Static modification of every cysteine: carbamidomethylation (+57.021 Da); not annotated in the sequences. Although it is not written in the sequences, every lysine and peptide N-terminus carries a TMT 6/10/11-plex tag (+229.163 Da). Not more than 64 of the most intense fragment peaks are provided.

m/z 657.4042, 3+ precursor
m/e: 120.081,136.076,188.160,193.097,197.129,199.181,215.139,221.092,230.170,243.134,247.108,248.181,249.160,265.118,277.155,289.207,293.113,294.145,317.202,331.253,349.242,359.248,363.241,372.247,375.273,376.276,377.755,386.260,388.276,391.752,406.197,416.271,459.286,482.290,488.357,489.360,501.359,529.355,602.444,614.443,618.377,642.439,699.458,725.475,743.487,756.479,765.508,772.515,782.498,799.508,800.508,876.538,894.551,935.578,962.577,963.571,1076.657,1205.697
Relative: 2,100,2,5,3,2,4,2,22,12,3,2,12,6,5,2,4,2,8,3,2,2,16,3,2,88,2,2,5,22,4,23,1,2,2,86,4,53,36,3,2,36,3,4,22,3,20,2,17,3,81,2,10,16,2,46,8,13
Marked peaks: 376.276 is y1, 489.360 is y2, 602.444 is y3, 765.508 is y4, 894.551 is y5, 317.202 is b1, 416.271 is b2, 529.355 is b3, 642.439 is b4, 743.487 is b5, 800.508 is b6, 963.571 is b7, 1076.657 is b8, 1205.697 is b9, 359.248 is y1-NH3, 876.538 is y5-H2O, 725.475 is b5-H2O, 782.498 is b6-H2O, 289.207 is a1, 388.276 is a2, 501.359 is a3, 614.443 is a4, 772.515 is a6, 935.578 is a7, 193.097 is internal-GY-CO, 197.129 is internal-LT-H2O, 215.139 is internal-LT, 221.092 is internal-GY, 243.134 is internal-LE, 249.160 is internal-YL-CO, 265.118 is internal-EY-CO, 277.155 is internal-YL, 293.113 is internal-EY, 406.197 is internal-YLE, 136.076 is Y immonium, 230.170 is intact tag
Interpretation: SVLLTGYLEYLIK
Reliability: 99%
Modifications: only the fixed ones
Formula: C89[13C]8H158N16[15N]2O24
Monoisotopic mass: 1969.1905 Da
Precursor error: +0.1 ppm
Intensity explained: 90%
Backbone bonds with an ion: 12 of 12
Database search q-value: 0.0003
Source protein: Kynureninase (KYNU, Q16719)
Residues: 361-373
Precursor neutral mass: 1969.191 Da
Residues the ladder does not order: none

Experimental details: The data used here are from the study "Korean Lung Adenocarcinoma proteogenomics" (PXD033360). The origin of the sample is Homo sapiens. Conditions of this sample: material: lung tissue; clinical group: never-smoker lung adenocarcinoma without EGFR or ALK alteration; extract: tryptic peptides, high-pH reversed-phase fraction, global proteome; fraction: 5. The sample was digested using trypsin. The measurements used Q Exactive as the mass spectrometer and HCD for fragmentation.